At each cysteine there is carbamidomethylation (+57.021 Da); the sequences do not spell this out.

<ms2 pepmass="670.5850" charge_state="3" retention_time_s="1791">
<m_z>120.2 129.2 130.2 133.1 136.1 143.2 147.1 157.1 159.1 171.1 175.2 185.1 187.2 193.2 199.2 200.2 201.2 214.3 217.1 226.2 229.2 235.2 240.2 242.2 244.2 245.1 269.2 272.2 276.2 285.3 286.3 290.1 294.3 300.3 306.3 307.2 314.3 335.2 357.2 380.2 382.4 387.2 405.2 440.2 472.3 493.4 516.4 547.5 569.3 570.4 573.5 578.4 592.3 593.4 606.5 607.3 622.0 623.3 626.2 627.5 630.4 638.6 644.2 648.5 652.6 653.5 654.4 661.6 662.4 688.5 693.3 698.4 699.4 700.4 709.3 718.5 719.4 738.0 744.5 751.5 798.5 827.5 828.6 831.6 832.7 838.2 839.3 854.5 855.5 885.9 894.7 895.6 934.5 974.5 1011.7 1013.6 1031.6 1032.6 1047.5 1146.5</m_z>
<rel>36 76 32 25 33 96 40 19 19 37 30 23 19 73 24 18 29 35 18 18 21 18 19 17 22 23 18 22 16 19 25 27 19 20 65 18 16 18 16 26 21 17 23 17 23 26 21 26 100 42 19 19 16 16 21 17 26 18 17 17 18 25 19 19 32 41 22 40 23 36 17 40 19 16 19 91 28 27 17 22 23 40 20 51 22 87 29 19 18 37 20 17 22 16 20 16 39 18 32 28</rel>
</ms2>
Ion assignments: 175.2 (y_1 +R); 335.2 (y_2 +C); 472.3 (y_3 +H); 569.3 (y_4 +P); 698.4 (y_5 +E); 827.5 (y_6 +E); 974.5 (y_7 +F); 1031.6 (y_8 +G); 516.4 (y_8²⁺); 1146.5 (y_9 +D); 718.5 (y_11²⁺ +EC); 798.5 (y_12²⁺ +C); 171.1 (b_2 +GL); 286.3 (b_3 +D); 592.3 (b_10²⁺); 838.2 (b_14²⁺); 143.2 (a_2); 387.2 (a_4); 120.2 (Imm-F); 570.4 (y_4 13C); 699.4 (y_5 13C); 828.6 (y_6 13C); 1032.6 (y_8 13C)
Candidate: GLDECECDGFEEPHCR
How sure: high
Formula: C79H116N24O32S3
Error: -0.9 ppm
Bond coverage: 13 of 15
Protein: GDNF/GAS1 domain-containing protein (A0A913Y593)
Residues: 194-209
Observed mass: 2008.733 Da
Order not shown by the fragments: G1-L2, E6-C7

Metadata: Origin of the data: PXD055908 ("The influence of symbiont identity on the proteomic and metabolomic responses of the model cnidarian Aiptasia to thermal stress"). The sample was sourced from Exaiptasia diaphana. Sample conditions: material: host tissue fraction (symbionts removed). The proteins underwent trypsin digestion. MS instrument: Orbitrap Fusion Lumos | fragmentation: HCD. The fragment scans are low resolution (about ±0.5 m/z).